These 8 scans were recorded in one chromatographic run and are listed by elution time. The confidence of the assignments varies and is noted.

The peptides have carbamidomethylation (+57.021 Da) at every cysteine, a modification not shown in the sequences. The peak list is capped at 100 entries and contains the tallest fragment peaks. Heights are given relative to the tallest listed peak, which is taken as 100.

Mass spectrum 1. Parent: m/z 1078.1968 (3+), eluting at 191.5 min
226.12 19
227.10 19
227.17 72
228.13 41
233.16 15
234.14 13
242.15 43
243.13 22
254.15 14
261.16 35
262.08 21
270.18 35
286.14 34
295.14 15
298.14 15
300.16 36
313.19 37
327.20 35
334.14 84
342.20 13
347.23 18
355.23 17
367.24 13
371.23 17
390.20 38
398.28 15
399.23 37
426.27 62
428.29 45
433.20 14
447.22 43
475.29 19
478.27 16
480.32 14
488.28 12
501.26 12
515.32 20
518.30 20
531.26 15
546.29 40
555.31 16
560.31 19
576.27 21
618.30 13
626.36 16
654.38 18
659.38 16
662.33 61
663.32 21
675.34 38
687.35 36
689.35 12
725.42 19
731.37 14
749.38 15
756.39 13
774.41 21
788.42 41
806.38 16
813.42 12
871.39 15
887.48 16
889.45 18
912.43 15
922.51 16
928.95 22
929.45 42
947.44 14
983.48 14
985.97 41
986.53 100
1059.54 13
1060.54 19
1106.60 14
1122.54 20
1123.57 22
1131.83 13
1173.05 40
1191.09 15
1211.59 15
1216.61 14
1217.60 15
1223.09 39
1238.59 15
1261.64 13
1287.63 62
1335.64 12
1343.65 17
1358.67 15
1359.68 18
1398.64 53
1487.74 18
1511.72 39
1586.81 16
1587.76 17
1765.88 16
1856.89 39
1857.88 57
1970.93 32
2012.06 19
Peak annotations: [(428.29, "y4"), (515.32, "y5"), (986.53, "y9"), (1123.57, "y10"), (1398.64, "y12"), (1511.72, "y13"), (1856.89, "y16"), (928.95, "y16²⁺"), (1970.93, "y17"), (985.97, "y17²⁺"), (1122.54, "y19²⁺"), (1173.05, "y20²⁺"), (1343.65, "y23²⁺"), (270.18, "b3"), (399.23, "b4"), (546.29, "b5"), (659.38, "b6"), (788.42, "b7"), (887.48, "b8"), (1261.64, "b11"), (1358.67, "b12-NH3"), (334.14, "internal-GEF"), (342.20, "internal-LEV"), (390.20, "internal-EFL"), (433.20, "internal-VGEF"), (447.22, "internal-GEFL"), (929.45, "y16²⁺ 13C"), (1857.88, "y16 13C")]
Sequences that fit:
  LVGEFLEVTCINPTFICDHPQVM[Oxidation]SPLAK at M+1, probability 95%

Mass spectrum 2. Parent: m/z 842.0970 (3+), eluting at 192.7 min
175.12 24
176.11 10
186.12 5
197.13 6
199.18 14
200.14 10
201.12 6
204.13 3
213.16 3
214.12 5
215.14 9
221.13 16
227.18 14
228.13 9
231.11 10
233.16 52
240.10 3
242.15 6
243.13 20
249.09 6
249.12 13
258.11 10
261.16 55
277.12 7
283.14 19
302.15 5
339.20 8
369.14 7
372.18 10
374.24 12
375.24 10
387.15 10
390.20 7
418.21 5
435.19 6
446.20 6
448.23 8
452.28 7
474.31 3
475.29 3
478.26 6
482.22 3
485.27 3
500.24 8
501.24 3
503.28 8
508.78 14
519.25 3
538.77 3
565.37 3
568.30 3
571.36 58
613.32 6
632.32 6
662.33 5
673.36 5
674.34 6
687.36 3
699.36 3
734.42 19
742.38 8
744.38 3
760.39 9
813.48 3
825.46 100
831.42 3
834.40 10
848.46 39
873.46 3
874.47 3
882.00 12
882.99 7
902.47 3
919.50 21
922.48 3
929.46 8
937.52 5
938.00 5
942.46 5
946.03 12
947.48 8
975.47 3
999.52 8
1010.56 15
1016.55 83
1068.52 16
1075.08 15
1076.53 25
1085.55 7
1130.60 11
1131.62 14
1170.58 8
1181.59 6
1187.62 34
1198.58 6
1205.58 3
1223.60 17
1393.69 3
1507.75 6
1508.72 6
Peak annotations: [(175.12, "y1"), (375.24, "y3"), (474.31, "y4"), (571.36, "y5"), (734.42, "y6"), (848.46, "y7"), (919.50, "y8"), (1016.55, "y9"), (508.78, "y9²⁺"), (1130.60, "y10"), (1187.62, "y11"), (249.12, "b2"), (435.19, "b4"), (834.40, "b8"), (947.48, "b9"), (1076.53, "b10"), (538.77, "b10²⁺"), (1223.60, "b11"), (1393.69, "b13"), (1507.75, "b14"), (902.47, "y8-NH3"), (999.52, "y9-NH3"), (1170.58, "y11-NH3"), (231.11, "b2-H2O"), (302.15, "b3-H2O"), (929.46, "b9-H2O"), (1205.58, "b11-H2O"), (221.13, "a2"), (186.12, "internal-GK"), (197.13, "internal-PV"), (201.12, "internal-SI"), (213.16, "internal-VL"), (215.14, "internal-LE-CO"), (233.16, "internal-FL-CO"), (243.13, "internal-LE"), (261.16, "internal-FL"), (277.12, "internal-EF"), (283.14, "internal-NPA"), (390.20, "internal-LEF"), (446.20, "internal-PANY"), (503.28, "internal-LEFL")]
Sequences that fit:
  FTADGKDVLEFLGNPANYPVSIR at M+1, probability 99%

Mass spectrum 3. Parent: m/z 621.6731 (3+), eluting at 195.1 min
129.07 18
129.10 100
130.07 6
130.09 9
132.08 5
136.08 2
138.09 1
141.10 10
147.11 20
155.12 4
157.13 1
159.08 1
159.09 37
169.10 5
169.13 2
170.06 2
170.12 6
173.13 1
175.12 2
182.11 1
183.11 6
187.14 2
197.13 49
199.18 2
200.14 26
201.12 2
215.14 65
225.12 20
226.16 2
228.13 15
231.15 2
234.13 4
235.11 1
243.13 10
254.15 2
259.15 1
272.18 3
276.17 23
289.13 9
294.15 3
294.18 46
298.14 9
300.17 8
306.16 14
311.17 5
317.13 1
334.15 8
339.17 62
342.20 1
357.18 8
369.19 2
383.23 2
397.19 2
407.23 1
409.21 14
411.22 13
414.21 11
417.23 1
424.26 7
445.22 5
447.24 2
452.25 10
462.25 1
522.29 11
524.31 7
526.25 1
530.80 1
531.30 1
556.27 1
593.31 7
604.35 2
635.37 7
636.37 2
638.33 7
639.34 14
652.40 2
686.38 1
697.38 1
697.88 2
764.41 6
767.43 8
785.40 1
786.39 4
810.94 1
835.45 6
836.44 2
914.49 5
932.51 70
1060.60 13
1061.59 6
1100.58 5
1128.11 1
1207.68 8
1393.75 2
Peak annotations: [(147.11, "y1"), (294.18, "y2"), (409.21, "y3"), (522.29, "y4"), (635.37, "y5"), (764.41, "y6"), (835.45, "y7"), (932.51, "y8"), (1060.60, "y9"), (530.80, "y9²⁺"), (1207.68, "y10"), (604.35, "y10²⁺"), (1393.75, "y11"), (697.38, "y11²⁺"), (810.94, "y13²⁺"), (243.13, "b2"), (357.18, "b3"), (129.10, "y1-H2O"), (130.09, "y1-NH3"), (276.17, "y2-H2O"), (225.12, "b2-H2O"), (339.17, "b3-H2O"), (452.25, "b4-H2O"), (638.33, "b5-H2O"), (785.40, "b6-H2O"), (215.14, "a2"), (141.10, "internal-PA-CO"), (169.10, "internal-PA"), (200.14, "internal-IN-CO"), (226.16, "internal-KP"), (228.13, "internal-IN"), (272.18, "internal-LW-CO"), (298.14, "internal-PAE"), (300.17, "internal-LW"), (306.16, "internal-WF-CO"), (334.15, "internal-WF"), (342.20, "internal-LID"), (411.22, "internal-PAEL"), (414.21, "internal-NLW"), (447.24, "internal-LWF"), (462.25, "internal-WFK"), (524.31, "internal-PAELI"), (639.34, "internal-PAELID"), (159.09, "imm(W)"), (697.88, "y11²⁺ 13C")]
Sequences that fit:
  EINLWFKPAELIDFK, probability 99%

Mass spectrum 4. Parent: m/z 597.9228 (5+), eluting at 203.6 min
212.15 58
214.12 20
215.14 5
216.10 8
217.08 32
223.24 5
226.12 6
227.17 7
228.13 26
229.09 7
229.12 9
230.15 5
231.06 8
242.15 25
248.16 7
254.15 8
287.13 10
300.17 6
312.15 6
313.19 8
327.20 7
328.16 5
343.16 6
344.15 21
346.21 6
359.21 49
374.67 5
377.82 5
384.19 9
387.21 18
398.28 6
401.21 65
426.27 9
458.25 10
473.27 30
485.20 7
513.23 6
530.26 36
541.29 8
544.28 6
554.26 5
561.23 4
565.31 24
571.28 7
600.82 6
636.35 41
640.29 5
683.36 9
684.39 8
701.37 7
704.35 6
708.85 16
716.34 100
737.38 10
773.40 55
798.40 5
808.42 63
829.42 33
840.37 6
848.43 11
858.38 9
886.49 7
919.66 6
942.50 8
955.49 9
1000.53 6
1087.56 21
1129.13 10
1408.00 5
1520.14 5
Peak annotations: [(773.40, "y6"), (387.21, "y6²⁺"), (886.49, "y7"), (1000.53, "y8"), (228.13, "b2"), (829.42, "b8"), (942.50, "b9")]
Sequences that fit:
  NLGSINTELQDVQRIMVANIEEVLQR at M+3, probability 50%
  other, probability 50%

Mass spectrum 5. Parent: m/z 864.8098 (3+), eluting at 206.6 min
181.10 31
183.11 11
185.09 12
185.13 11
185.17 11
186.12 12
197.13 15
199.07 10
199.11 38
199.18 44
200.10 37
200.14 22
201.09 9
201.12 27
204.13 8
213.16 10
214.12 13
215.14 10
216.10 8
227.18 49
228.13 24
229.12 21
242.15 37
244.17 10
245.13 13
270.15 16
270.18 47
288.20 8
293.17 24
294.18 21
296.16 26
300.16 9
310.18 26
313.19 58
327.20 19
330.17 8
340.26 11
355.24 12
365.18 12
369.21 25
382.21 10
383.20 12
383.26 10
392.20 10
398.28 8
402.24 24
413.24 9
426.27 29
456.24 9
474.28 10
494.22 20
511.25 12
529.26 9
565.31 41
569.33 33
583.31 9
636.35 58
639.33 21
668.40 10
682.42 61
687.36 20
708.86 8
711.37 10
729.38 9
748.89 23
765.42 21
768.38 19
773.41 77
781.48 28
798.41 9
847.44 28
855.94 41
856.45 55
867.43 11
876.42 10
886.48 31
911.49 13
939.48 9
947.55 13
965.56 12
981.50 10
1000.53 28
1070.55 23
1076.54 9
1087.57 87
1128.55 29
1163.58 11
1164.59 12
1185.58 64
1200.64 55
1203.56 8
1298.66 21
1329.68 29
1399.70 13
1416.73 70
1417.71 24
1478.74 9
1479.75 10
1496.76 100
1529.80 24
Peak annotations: [(310.18, "y2"), (639.33, "y5"), (768.38, "y6"), (867.43, "y7"), (981.50, "y8"), (1128.55, "y9"), (1185.58, "y10"), (1298.66, "y11"), (1399.70, "y12"), (1496.76, "y13"), (748.89, "y13²⁺"), (855.94, "y15²⁺"), (270.18, "b2"), (383.26, "b3"), (569.33, "b5"), (682.42, "b6"), (781.48, "b7"), (1478.74, "y13-H2O"), (1479.75, "y13-NH3"), (847.44, "y15-NH3²⁺"), (965.56, "b9-H2O"), (300.16, "internal-LGE"), (327.20, "internal-K[Formyl]LG"), (330.17, "internal-VET"), (369.21, "internal-PTIG"), (413.24, "internal-LGEI"), (456.24, "internal-K[Formyl]LGE"), (856.45, "y15²⁺ 13C")]
Sequences that fit:
  LK[Formyl]LGEIVTTIPTIGFNVETVEYK, probability 85%
  [Formyl]-LKLGEIVTTIPTIGFNVETVEYK, probability 5%
The doubt is over which residue is modified.

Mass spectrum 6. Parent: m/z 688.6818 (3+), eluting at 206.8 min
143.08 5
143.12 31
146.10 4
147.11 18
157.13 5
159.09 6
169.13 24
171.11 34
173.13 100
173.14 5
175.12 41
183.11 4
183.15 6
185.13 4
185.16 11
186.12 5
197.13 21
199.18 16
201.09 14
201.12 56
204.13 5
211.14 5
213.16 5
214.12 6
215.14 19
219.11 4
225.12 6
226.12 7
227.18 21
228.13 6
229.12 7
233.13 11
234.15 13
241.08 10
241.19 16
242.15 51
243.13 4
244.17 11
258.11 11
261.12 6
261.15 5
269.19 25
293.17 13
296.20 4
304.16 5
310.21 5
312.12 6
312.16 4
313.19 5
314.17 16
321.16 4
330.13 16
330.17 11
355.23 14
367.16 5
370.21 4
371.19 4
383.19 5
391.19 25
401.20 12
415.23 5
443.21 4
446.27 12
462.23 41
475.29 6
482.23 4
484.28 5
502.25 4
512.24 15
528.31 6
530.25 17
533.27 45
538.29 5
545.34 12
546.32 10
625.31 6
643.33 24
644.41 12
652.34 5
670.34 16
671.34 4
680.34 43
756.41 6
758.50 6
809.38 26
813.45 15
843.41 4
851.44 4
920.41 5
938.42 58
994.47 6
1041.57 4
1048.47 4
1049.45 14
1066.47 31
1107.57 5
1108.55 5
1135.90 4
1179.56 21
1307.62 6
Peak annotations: [(175.12, "y1"), (304.16, "y2"), (391.19, "y3"), (462.23, "y4"), (533.27, "y5"), (680.34, "y6"), (809.38, "y7"), (938.42, "y8"), (1066.47, "y9"), (1179.56, "y10"), (1307.62, "y11"), (201.12, "b2"), (330.17, "b3"), (401.20, "b4"), (530.25, "b5"), (643.33, "b6"), (756.41, "b7"), (920.41, "y8-H2O"), (1048.47, "y9-H2O"), (1049.45, "y9-NH3"), (183.11, "b2-H2O"), (312.16, "b3-H2O"), (383.19, "b4-H2O"), (512.24, "b5-H2O"), (625.31, "b6-H2O"), (173.13, "a2"), (502.25, "a5"), (143.08, "internal-AA"), (199.18, "internal-IL-CO"), (201.09, "internal-EA"), (215.14, "internal-LE-CO"), (219.11, "internal-FA"), (225.12, "internal-LE-H2O"), (227.18, "internal-IL"), (242.15, "internal-LQ"), (243.13, "internal-LE"), (258.11, "internal-QE"), (312.12, "internal-EAE-H2O"), (314.17, "internal-LEA"), (330.13, "internal-EAE"), (355.23, "internal-ILQ"), (370.21, "internal-QLQ"), (484.28, "internal-EILQ")]
Sequences that fit:
  SLEAEILQLQEEFAASER at M+1, probability 99%

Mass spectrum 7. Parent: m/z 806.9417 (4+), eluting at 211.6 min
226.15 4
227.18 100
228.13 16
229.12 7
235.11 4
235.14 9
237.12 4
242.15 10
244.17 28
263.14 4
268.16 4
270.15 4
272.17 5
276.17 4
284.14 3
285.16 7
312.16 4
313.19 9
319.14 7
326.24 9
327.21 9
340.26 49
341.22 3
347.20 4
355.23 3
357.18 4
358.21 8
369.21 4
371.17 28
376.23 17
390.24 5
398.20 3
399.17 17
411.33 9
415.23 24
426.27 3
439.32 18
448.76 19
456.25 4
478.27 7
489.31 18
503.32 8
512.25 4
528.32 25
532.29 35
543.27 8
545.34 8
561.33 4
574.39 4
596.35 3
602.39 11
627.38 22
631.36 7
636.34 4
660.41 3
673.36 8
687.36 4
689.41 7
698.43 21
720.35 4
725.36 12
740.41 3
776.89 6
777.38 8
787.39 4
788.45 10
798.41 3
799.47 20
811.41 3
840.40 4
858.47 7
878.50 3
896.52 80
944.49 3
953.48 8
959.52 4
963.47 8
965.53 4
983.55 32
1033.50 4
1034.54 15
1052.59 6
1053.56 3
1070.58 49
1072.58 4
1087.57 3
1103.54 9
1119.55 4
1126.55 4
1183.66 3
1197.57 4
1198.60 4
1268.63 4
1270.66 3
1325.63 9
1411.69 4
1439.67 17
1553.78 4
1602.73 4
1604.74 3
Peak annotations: [(244.17, "y2"), (358.21, "y3"), (415.23, "y4"), (528.32, "y5"), (627.38, "y6"), (698.43, "y7"), (799.47, "y8"), (896.52, "y9"), (448.76, "y9²⁺"), (983.55, "y10"), (1070.58, "y11"), (1183.66, "y12"), (227.18, "b2"), (340.26, "b3"), (439.32, "b4"), (602.39, "b5"), (226.15, "y2-H2O"), (398.20, "y4-NH3"), (878.50, "y9-H2O"), (965.53, "y10-H2O"), (1052.59, "y11-H2O"), (1053.56, "y11-NH3"), (411.33, "a4"), (574.39, "a5"), (228.13, "internal-NL"), (235.11, "internal-SF"), (235.14, "internal-VY-CO"), (263.14, "internal-VY"), (270.15, "internal-PTA"), (284.14, "internal-PW"), (285.16, "internal-GNL"), (319.14, "internal-FGN"), (326.24, "internal-LIV"), (357.18, "internal-SPTA"), (369.21, "internal-PTAV"), (489.31, "internal-LIVY")]
Sequences that fit:
  LLIVYPWTQRFFASFGNLSSPTAVLGNPK at M+1, probability 95%

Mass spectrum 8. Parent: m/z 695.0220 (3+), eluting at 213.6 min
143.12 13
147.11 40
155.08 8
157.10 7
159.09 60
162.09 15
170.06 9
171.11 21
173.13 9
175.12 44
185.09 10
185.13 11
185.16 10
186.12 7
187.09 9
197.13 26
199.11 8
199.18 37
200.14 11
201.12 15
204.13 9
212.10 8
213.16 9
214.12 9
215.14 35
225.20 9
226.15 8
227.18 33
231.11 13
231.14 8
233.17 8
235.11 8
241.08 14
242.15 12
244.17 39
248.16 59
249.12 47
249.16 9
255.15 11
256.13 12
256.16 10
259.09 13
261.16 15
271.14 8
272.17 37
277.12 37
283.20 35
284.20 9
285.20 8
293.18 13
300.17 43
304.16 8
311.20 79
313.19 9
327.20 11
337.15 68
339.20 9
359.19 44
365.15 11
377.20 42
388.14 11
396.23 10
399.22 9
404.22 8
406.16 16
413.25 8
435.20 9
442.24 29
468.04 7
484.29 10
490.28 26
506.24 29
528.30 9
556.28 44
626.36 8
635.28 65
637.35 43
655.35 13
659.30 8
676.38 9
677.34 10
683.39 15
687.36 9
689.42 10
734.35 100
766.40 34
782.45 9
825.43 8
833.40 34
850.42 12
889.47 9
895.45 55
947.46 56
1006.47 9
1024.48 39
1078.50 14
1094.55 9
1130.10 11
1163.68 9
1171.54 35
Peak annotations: [(147.11, "y1"), (248.16, "y2"), (377.20, "y3"), (490.28, "y4"), (637.35, "y5"), (766.40, "y6"), (895.45, "y7"), (1024.48, "y8"), (1171.54, "y9"), (300.17, "b2"), (413.25, "b3"), (484.29, "b4"), (626.36, "b6"), (683.39, "b7"), (782.45, "b8"), (231.14, "y2-NH3"), (359.19, "y3-H2O"), (1006.47, "y8-H2O"), (272.17, "a2"), (214.12, "internal-AAA"), (256.16, "internal-LAA"), (271.14, "internal-AAAG"), (327.20, "internal-LAAA"), (406.16, "internal-EFE"), (159.09, "imm(W)")]
Sequences that fit:
  WLLAAAGVEFEEEFIETK at M+1, probability 99%

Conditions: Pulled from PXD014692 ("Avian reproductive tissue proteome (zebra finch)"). Biological source: Taeniopygia guttata. Recorded for this sample: run type: fraction series; extract: RIPA buffer protein extract, SDS-PAGE in-gel tryptic digest. Digestion of the proteins employed trypsin. The measurements used Q Exactive as the mass spectrometer and HCD for fragmentation.